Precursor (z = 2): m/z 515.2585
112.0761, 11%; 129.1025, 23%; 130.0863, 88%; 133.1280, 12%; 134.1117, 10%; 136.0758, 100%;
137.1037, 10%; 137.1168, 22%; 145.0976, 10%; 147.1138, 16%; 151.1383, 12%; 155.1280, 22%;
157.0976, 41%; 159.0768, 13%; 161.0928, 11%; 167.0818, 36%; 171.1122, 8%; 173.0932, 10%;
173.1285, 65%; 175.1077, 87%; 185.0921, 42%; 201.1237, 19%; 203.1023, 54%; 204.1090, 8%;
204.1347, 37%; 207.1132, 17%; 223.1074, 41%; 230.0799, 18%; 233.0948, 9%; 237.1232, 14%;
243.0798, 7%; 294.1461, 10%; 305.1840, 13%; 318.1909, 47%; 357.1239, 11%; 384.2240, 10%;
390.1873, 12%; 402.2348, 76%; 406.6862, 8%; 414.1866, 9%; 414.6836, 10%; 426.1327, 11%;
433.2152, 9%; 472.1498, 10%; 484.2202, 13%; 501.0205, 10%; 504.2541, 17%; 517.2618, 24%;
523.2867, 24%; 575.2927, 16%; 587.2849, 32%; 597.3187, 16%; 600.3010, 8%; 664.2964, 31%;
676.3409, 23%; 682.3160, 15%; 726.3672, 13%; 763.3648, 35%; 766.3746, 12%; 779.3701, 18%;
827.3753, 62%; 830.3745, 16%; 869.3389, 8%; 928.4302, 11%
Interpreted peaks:
y1: 151.1383
y5: 597.3187
y6: 726.3672
b2: 203.1023
y1-H2O: 133.1280
y1-NH3: 134.1117
b2-H2O: 185.0921
a2: 175.1077
ID: TTTESEVMK(+4)
Conf.: 0.70
Other candidates: nothing close
Precursor neutral mass: 1028.502 Da

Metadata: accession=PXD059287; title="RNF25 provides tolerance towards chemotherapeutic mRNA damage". Sample: Homo sapiens. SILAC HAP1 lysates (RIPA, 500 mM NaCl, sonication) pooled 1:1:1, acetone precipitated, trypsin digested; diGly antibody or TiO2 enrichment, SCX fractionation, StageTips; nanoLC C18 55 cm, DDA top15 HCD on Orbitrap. Sample details: strain: HAP1; material: cells; dose: 5 µM; time: 4 hours; extract: diGly (ubiquitin remnant) peptide enrichment. Proteins were proteolysed with trypsin. Instrument: Q Exactive Plus (fragmentation by HCD).